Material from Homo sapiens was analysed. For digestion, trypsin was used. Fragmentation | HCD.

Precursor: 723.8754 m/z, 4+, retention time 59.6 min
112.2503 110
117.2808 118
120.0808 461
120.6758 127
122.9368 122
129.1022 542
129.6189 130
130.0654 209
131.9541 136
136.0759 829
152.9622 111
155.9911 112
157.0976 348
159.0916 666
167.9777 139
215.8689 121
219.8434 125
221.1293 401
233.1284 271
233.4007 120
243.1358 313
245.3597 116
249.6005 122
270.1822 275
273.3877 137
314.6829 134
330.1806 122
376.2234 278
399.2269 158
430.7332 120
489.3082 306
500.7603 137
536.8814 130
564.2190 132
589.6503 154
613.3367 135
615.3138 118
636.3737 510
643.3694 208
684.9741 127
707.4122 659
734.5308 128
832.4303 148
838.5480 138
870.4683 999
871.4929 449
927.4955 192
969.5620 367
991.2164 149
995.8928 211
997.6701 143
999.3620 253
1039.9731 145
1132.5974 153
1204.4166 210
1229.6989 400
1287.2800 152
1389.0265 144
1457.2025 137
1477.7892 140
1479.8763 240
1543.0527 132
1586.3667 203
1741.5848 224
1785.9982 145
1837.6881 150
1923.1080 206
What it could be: {"GVLETFSGTETNKIWPYVYAFLQTK": "90%"}
Mods: none
Formula: C137H202N30O39
Calculated mass: 2891.4745 Da
Precursor mass error: -0.7 ppm
Matched intensity: 44%
Bond coverage: 10 of 24
Source protein: GTP:AMP phosphotransferase AK3, mitochondrial (AK3, Q9UIJ7)
Species: Homo sapiens
Order not shown by the fragments: G1-V2, T5-W15, Y17-V18, Q23-K25
Fragment annotation: 120.0808 is immonium F; 129.1022 is a_2; 136.0759 is immonium Y; 157.0976 is b_2; 159.0916 is immonium W; 243.1358 is internal LE; 270.1822 is b_3; 376.2234 is y_3; 399.2269 is b_4; 489.3082 is y_4; 636.3737 is y_5; 707.4122 is y_6; 832.4303 is b_15 2+; 870.4683 is y_7; 927.4955 is y_15-H2O 2+; 1132.5974 is y_9